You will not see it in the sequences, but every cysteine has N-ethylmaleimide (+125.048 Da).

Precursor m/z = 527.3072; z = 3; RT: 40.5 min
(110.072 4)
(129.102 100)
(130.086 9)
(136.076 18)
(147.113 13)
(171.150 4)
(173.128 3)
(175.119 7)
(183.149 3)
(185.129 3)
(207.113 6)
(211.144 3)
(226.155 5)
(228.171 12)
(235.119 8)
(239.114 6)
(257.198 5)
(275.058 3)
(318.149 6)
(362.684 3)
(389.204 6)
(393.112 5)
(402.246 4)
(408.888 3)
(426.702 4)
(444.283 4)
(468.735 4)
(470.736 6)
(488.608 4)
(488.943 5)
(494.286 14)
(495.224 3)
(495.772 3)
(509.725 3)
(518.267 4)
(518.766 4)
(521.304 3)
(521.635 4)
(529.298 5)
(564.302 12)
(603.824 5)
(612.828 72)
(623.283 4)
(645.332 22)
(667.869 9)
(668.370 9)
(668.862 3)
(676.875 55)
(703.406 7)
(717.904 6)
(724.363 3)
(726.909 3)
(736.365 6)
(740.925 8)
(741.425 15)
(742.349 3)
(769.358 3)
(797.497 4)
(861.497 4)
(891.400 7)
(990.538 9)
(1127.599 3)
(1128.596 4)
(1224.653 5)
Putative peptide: VKKPHEFNRPSLK [firm]
Formula: C72H118N22O18
Calculated monoisotopic mass: 1578.8994 Da
Intensity explained: 67%
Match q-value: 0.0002
Protein match: dolichyl-diphosphooligosaccharide--protein glycotransferase (Stt3B, Q7KN63)
Protein positions: 747-759
Residues the ladder does not order: F7-R9, P10-L12
Annotation: [(129.102, "y1-18"), (612.828, "y10^2+"), (676.875, "y11^2+"), (741.425, "y12^2+ 13C"), (494.286, "y12^3+"), (147.113, "y1"), (564.302, "y9^2+"), (228.171, "b2"), (668.370, "y11-18^2+ 13C"), (667.869, "y11-18^2+"), (130.086, "y1-17"), (990.538, "y8"), (235.119, "int. PH"), (740.925, "y12^2+"), (603.824, "y10-18^2+"), (257.198, "int. KK"), (1224.653, "y10"), (226.155, "int. KP"), (110.072, "immonium H"), (861.497, "y7"), (521.635, "prec-17^3+"), (444.283, "y4"), (495.772, "y8^2+"), (408.888, "y10^3+"), (211.144, "b2-17"), (1127.599, "y9"), (521.304, "prec-18^3+")]

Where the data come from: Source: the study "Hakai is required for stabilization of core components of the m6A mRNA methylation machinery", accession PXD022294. Sample species: Drosophila melanogaster. Experimental condition: strain: S2R+; material: cells; genotype: control knockdown (lacZ dsRNA). The protease here was trypsin. MS/MS on Q Exactive Plus, fragmentation by HCD.